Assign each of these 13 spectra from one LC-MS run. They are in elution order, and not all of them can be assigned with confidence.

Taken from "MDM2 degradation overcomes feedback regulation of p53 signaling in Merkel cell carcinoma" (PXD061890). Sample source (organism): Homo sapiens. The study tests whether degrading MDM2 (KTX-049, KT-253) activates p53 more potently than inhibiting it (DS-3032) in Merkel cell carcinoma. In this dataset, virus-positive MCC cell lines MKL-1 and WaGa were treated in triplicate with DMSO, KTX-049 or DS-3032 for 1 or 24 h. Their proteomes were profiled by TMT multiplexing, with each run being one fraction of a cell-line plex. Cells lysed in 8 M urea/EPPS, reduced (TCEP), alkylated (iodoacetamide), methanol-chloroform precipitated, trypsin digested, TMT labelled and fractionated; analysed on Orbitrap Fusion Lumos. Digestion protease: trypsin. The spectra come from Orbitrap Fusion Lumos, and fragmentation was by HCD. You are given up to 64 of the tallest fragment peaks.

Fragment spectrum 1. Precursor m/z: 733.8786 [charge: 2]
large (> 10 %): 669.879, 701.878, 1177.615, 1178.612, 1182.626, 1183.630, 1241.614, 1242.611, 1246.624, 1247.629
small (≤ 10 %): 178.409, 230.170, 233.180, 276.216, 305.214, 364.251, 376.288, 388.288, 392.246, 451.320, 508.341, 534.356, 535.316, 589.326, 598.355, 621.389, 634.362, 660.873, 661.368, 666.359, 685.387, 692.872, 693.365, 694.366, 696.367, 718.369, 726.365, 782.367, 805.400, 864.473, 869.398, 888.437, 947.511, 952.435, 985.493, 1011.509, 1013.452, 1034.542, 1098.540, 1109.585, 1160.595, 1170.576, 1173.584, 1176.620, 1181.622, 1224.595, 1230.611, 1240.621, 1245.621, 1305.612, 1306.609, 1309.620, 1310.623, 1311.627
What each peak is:
451.320,y1 +K[TMTpro]
598.355,y2 +M[Oxidation]
685.387,y3 +S
392.246,b1 +[TMTpro]-S
782.367,b4 +M[Oxidation]NE
869.398,b5 +S
534.356,y2-CH4SO
621.389,y3-CH4SO
864.473,y5-CH4SO
1011.509,y6-CH4SO
589.326,b3-CH4SO
718.369,b4-CH4SO
805.400,b5-CH4SO
952.435,b6-CH4SO
364.251,a1
701.878,parent-CH4SO++
305.214,whole tag
Peptide: [TMTpro]-SM[Oxidation]NESM[Oxidation]K[TMTpro]
How sure: good
Alternative assignments: n/a
Source protein: Plasminogen receptor (KT) (PLGRKT, Q9HBL7)

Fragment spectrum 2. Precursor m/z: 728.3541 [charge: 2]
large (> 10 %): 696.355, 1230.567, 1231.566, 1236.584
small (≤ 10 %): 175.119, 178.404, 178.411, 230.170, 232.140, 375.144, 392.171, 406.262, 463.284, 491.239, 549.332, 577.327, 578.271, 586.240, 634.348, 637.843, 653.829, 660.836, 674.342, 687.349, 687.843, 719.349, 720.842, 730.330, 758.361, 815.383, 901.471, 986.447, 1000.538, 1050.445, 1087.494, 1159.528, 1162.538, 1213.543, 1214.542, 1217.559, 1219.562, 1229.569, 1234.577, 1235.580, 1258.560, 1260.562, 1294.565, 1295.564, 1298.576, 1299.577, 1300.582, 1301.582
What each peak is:
175.119,y1 +R
232.140,y2 +G
392.171,y3 +C[Carbamidomethyl]
491.239,y4 +V
578.271,y5 +S
1050.445,y10
406.262,b1 +[TMTpro]-T
463.284,b2 +G
577.327,b3 +N
634.348,b4 +G
375.144,y3-NH3
758.361,y7-CH4SO
815.383,y8-CH4SO
986.447,y10-CH4SO
901.471,b7-CH4SO
1000.538,b8-CH4SO
549.332,a3
696.355,parent-CH4SO++
719.349,parent-H2O++
Peptide: [TMTpro]-TGNGPM[Oxidation]SVC[Carbamidomethyl]GR
How sure: good
Alternative assignments: n/a
Source protein: Double-stranded RNA-binding protein Staufen homolog 1 (STAU1, O95793)

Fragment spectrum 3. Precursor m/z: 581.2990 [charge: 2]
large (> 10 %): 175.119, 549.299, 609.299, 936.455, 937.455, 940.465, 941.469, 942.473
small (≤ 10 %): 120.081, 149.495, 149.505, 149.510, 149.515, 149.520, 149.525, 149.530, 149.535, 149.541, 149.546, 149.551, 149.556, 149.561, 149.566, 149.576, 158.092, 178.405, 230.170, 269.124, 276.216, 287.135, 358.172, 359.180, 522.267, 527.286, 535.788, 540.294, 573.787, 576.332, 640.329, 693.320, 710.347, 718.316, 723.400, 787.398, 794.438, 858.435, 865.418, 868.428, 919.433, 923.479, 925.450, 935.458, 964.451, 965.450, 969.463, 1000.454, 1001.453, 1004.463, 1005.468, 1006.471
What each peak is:
175.119,y1 +R
522.267,y4 +FAE
609.299,y5 +S
710.347,y6 +T
640.329,b3 +[TMTpro]-M[Oxidation]TS
787.398,b4 +F
858.435,b5 +A
158.092,y1-NH3
287.135,y2-NH3
358.172,y3-NH3
693.320,y6-NH3
576.332,b3-CH4SO
723.400,b4-CH4SO
794.438,b5-CH4SO
923.479,b6-CH4SO
969.463,b6-H2O
549.299,parent-CH4SO++
120.081,F immonium
Peptide: [TMTpro]-M[Oxidation]TSFAER
How sure: good
Alternative assignments: n/a

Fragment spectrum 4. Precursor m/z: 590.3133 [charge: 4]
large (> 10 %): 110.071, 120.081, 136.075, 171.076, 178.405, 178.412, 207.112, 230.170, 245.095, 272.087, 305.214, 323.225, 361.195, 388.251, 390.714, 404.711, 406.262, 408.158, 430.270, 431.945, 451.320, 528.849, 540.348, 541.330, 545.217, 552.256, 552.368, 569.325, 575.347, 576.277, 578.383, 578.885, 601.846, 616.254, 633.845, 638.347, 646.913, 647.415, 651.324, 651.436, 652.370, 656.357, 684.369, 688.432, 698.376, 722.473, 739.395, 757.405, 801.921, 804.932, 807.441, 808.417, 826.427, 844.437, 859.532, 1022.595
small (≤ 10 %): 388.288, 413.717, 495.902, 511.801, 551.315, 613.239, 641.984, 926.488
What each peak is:
451.320,y1 +K[TMTpro]
552.368,y2 +T
651.436,y3 +V
722.473,y4 +A
859.532,y5 +H
430.270,y5++
1022.595,y6 +Y
511.801,y6++
633.845,y8++ +PM[Oxidation]
684.369,y9++ +T
406.262,b1 +[TMTpro]-T
569.325,b2 +Y
656.357,b3 +S
757.405,b4 +T
844.437,b5 +S
601.846,y8-CH4SO++
652.370,y9-CH4SO++
551.315,b2-H2O
638.347,b3-H2O
739.395,b4-H2O
826.427,b5-H2O
541.330,a2
245.095,internal PM[Oxidation]
408.158,internal PM[Oxidation]Y
545.217,internal PM[Oxidation]YH
616.254,internal PM[Oxidation]YHA
110.071,H immonium
120.081,F immonium
136.075,Y immonium
305.214,whole tag
Peptide: [TMTpro]-TYSTSFTPM[Oxidation]YHAVTK[TMTpro]
How sure: firm
Alternative assignments: n/a
Source protein: Glutathione reductase, mitochondrial (GSR, P00390)

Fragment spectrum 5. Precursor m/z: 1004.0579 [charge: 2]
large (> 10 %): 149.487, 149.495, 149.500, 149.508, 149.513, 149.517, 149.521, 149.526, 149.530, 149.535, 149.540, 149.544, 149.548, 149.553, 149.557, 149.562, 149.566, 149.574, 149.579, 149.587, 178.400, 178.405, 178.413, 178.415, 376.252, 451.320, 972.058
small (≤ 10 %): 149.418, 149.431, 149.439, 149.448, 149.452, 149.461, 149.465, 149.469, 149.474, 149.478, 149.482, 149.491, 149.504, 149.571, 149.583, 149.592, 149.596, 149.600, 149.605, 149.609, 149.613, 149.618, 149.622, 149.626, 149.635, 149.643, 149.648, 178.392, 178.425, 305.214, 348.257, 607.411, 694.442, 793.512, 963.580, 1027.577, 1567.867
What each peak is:
451.320,y1 +K[TMTpro]
607.411,y3 +GV
694.442,y4 +S
793.512,y5 +V
1027.577,y7 +SM[Oxidation]
376.252,b1 +[TMTpro]-A
963.580,y7-CH4SO
1567.867,y13-CH4SO
348.257,a1
972.058,parent-CH4SO++
305.214,whole tag
Peptide: [TMTpro]-APSYSGLSM[Oxidation]VSGVK[TMTpro]
How sure: good
Alternative assignments: n/a
Source protein: Spastin (SPAST, Q9UBP0)

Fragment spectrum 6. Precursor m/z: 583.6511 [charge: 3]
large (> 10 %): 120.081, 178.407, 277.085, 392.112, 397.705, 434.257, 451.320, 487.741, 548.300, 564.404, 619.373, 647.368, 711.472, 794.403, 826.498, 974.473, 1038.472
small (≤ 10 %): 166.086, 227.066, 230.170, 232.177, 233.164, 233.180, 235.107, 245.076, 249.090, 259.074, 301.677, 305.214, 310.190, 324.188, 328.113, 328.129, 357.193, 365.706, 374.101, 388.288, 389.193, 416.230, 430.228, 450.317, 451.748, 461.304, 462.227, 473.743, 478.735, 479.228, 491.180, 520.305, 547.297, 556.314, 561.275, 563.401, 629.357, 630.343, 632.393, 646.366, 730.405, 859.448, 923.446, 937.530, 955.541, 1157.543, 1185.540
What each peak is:
451.320,y1 +K[TMTpro]
564.404,y2 +L
711.472,y3 +F
826.498,y4 +D
955.541,y5 +E
434.257,b1 +[TMTpro]-E
548.300,b2 +N
647.368,b3 +V
794.403,b4 +M[Oxidation]
923.446,b5 +E
1038.472,b6 +D
1185.540,b7 +F
937.530,y5-H2O
629.357,b3-H2O
630.343,b3-NH3
730.405,b4-CH4SO
859.448,b5-CH4SO
974.473,b6-CH4SO
520.305,a2
619.373,a3
1157.543,a7
227.066,internal ED-H2O
245.076,internal ED
249.090,internal M[Oxidation]E-CO
259.074,internal M[Oxidation]E-H2O
277.085,internal M[Oxidation]E
374.101,internal M[Oxidation]ED-H2O
392.112,internal M[Oxidation]ED
491.180,internal VM[Oxidation]ED
120.081,F immonium
305.214,whole tag
Peptide: [TMTpro]-ENVM[Oxidation]EDFLK[TMTpro]
How sure: firm
Alternative assignments: n/a
Source protein: 6-phosphofructo-2-kinase/fructose-2,6-bisphosphatase 2 (PFKFB2, O60825)

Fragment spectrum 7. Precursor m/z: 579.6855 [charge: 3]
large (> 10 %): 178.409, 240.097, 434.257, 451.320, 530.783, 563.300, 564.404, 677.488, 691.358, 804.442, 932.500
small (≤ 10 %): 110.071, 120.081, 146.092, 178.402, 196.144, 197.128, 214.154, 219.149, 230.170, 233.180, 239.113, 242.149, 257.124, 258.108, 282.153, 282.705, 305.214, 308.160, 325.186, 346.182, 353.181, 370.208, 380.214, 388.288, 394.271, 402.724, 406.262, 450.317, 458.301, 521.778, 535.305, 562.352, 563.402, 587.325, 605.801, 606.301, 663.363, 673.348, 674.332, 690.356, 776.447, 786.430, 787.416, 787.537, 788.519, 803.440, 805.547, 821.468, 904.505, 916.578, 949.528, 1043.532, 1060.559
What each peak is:
451.320,y1 +K[TMTpro]
564.404,y2 +L
282.705,y2++
677.488,y3 +I
805.547,y4 +Q
434.257,b1 +[TMTpro]-E
563.300,b2 +E
691.358,b3 +Q
804.442,b4 +L
932.500,b5 +Q
1060.559,b6 +Q
787.537,y4-H2O
788.519,y4-NH3
916.578,y5-NH3
673.348,b3-H2O
674.332,b3-NH3
786.430,b4-H2O
787.416,b4-NH3
1043.532,b6-NH3
406.262,a1
535.305,a2
663.363,a3
776.447,a4
904.505,a5
214.154,internal QL-CO
240.097,internal EQ-H2O
242.149,internal QL
257.124,internal QQ
258.108,internal EQ
370.208,internal QLQ
305.214,whole tag
Peptide: [TMTpro]-EEQLQQILK[TMTpro]
How sure: firm
Alternative assignments: n/a
Source protein: CDK-activating kinase assembly factor MAT1 (MNAT1, P51948)

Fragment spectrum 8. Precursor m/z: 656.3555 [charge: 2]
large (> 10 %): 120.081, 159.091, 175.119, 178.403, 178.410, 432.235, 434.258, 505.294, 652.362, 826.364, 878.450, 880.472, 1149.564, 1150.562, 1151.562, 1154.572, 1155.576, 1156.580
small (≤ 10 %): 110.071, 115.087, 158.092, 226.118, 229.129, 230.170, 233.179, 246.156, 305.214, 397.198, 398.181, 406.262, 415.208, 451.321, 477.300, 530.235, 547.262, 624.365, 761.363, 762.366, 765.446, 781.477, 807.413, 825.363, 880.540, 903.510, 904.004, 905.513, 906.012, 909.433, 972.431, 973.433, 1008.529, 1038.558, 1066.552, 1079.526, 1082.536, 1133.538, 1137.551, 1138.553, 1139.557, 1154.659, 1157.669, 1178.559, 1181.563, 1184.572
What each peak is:
175.119,y1 +R
246.156,y2 +A
432.235,y3 +W
547.262,y4 +D
807.413,y6 +FI
878.450,y7 +A
434.258,b1 +[TMTpro]-E
505.294,b2 +A
652.362,b3 +F
765.446,b4 +I
880.472,b5 +D
1066.552,b6 +W
158.092,y1-NH3
229.129,y2-NH3
415.208,y3-NH3
530.235,y4-NH3
406.262,a1
477.300,a2
624.365,a3
1038.558,a6
120.081,F immonium
159.091,W immonium
305.214,whole tag
Peptide: [TMTpro]-EAFIDWAR
How sure: firm
Alternative assignments: n/a
Source protein: ERO1-like protein beta (ERO1B, Q86YB8)

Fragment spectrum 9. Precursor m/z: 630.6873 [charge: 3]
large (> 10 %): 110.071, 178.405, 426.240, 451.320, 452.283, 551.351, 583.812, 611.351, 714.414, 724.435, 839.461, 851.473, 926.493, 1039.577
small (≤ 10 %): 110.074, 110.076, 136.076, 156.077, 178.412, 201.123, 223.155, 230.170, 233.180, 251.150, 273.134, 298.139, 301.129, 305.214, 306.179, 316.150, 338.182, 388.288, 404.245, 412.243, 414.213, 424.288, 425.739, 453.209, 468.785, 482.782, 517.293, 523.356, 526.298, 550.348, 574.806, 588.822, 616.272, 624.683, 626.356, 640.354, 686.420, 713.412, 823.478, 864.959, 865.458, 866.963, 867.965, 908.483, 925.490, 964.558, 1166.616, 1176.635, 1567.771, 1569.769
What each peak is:
451.320,y1 +K[TMTpro]
611.351,y2 +C[Carbamidomethyl]
306.179,y2++
724.435,y3 +L
839.461,y4 +D
926.493,y5 +S
1039.577,y6 +L
1176.635,y7 +H
588.822,y7++
452.283,b1 +[TMTpro]-F
551.351,b2 +V
714.414,b3 +Y
851.473,b4 +H
426.240,b4++
964.558,b5 +L
482.782,b5++
526.298,b6++ +S
1166.616,b7 +D
583.812,b7++
640.354,b8++ +L
908.483,y5-H2O
517.293,b6-H2O++
574.806,b7-H2O++
424.288,a1
523.356,a2
686.420,a3
823.478,a4
624.683,parent-H2O+++
201.123,internal LS
223.155,internal HL-CO
251.150,internal HL
273.134,internal YH-CO
298.139,internal LSD-H2O
301.129,internal YH
316.150,internal LSD
338.182,internal HLS
414.213,internal YHL
453.209,internal HLSD
110.071,H immonium
136.076,Y immonium
305.214,whole tag
Peptide: [TMTpro]-FVYHLSDLC[Carbamidomethyl]K[TMTpro]
How sure: firm
Alternative assignments: n/a
Source protein: Immunoglobulin J chain (JCHAIN, P01591)

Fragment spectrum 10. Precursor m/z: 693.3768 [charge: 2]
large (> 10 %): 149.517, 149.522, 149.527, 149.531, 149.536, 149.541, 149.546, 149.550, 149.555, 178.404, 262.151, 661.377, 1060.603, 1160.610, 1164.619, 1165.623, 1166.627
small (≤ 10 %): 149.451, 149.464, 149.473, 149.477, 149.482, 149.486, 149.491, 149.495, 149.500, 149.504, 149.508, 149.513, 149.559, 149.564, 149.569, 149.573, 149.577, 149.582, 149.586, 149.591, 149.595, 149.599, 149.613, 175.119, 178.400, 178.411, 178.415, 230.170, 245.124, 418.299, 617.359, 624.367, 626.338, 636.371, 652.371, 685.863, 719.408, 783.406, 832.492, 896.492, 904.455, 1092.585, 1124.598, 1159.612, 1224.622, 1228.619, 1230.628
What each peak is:
175.119,y1 +R
262.151,y2 +S
418.299,b1 +[TMTpro]-L
636.371,b3 +SM
783.406,b4 +M[Oxidation]
896.492,b5 +L
1124.598,b7 +LD
245.124,y2-NH3
904.455,y8-CH4SO
719.408,b4-CH4SO
832.492,b5-CH4SO
1060.603,b7-CH4SO
661.377,parent-CH4SO++
Peptide: [TMTpro]-LSMM[Oxidation]LLDSR
How sure: fair
Alternative assignments: [TMTpro]-LSM[Oxidation]MLLDSR (speculative)
Source protein: Nucleolar protein 6 (NOL6, Q9H6R4)

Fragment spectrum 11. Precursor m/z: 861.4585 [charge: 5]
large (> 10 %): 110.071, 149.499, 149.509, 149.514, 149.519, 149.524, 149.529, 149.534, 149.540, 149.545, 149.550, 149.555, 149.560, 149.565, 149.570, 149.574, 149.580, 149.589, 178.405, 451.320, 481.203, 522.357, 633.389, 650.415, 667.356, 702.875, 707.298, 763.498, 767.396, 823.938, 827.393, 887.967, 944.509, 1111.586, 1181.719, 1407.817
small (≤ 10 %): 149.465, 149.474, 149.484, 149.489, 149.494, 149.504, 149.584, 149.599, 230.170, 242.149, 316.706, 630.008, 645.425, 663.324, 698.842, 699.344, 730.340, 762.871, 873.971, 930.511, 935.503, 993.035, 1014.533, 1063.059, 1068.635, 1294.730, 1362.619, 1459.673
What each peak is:
451.320,y1 +K[TMTpro]
522.357,y2 +A
650.415,y3 +Q
763.498,y4 +L
1014.533,y16++
1063.059,y17++ +P
1111.586,y18++ +P
481.203,b4
707.298,b6 +PE
667.356,b9++ +PPK[TMTpro]
702.875,b10++ +A
767.396,b11++ +E
823.938,b12++ +L
887.967,b13++ +Q
944.509,b14++ +L
630.008,b14+++
993.035,b15++ +P
633.389,y3-NH3
935.503,b14-H2O++
242.149,internal LQ
110.071,H immonium
Peptide: [Acetyl]-ATEHPEPPK[TMTpro]AELQLPPPPPPGHYGAWAAQELQAK[TMTpro]
How sure: good
Alternative assignments: n/a
Source protein: Splicing factor 3B subunit 2 (SF3B2, Q13435)

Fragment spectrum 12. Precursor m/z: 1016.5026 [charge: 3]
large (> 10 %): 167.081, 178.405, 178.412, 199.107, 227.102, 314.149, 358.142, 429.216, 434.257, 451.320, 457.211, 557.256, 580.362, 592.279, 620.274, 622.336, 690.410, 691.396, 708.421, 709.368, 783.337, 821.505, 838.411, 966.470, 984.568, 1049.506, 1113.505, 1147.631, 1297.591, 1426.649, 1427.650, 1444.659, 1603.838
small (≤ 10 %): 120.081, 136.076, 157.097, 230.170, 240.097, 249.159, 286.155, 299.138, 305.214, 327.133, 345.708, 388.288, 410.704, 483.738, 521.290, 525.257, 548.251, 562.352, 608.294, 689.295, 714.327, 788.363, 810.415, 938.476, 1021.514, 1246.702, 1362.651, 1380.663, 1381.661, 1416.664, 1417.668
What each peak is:
451.320,y1 +K[TMTpro]
580.362,y2 +E
708.421,y3 +Q
821.505,y4 +I
984.568,y5 +Y
1147.631,y6 +Y
1246.702,y7 +V
1603.838,y10 +PEM
434.257,b1 +[TMTpro]-E
521.290,b2 +S
622.336,b3 +T
709.368,b4 +S
838.411,b5 +E
966.470,b6 +Q
1113.505,b7 +M[Oxidation]
1297.591,b9 +PS
1444.659,b10 +F
562.352,y2-H2O
690.410,y3-H2O
691.396,y3-NH3
345.708,y3-H2O++
1049.506,b7-CH4SO
1380.663,b10-CH4SO
1426.649,b10-H2O
810.415,a5
938.476,a6
1416.664,a10
199.107,internal PE-CO
227.102,internal PE
299.138,internal YY-CO
327.133,internal YY
358.142,internal PEM
429.216,internal PSFP
457.211,internal PEMV
620.274,internal PEMVY
689.295,internal PSFPEM
783.337,internal PEMVYY
120.081,F immonium
136.076,Y immonium
305.214,whole tag
1381.661,b10-CH4SO isotope
1417.668,a10 isotope
1427.650,b10-H2O isotope
Peptide: [TMTpro]-ESTSEQM[Oxidation]PSFPEMVYYIQEK[TMTpro]
How sure: firm
Alternative assignments: n/a
Source protein: Proteasome adapter and scaffold protein ECM29 (ECPAS, Q5VYK3)

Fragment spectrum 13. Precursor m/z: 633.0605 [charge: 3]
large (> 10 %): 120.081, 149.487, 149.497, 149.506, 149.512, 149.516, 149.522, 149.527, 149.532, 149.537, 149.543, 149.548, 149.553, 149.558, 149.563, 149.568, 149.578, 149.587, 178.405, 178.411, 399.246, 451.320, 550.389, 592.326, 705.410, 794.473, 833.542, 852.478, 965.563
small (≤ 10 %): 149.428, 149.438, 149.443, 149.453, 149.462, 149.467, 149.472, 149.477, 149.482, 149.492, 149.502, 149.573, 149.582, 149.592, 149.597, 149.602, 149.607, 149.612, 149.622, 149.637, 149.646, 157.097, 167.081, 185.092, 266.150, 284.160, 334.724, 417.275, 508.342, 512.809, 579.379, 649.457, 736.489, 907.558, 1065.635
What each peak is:
451.320,y1 +K[TMTpro]
550.389,y2 +V
649.457,y3 +V
736.489,y4 +S
833.542,y5 +P
417.275,y5++
592.326,b3 +[TMTpro]-EAS
705.410,b4 +L
852.478,b5 +F
965.563,b6 +I
266.150,internal VPS-H2O
284.160,internal VPS
120.081,F immonium
Peptide: [TMTpro]-EASLFIVPSVVK[TMTpro]
How sure: firm
Alternative assignments: n/a
Source protein: Krev interaction trapped protein 1 (KRIT1, O00522)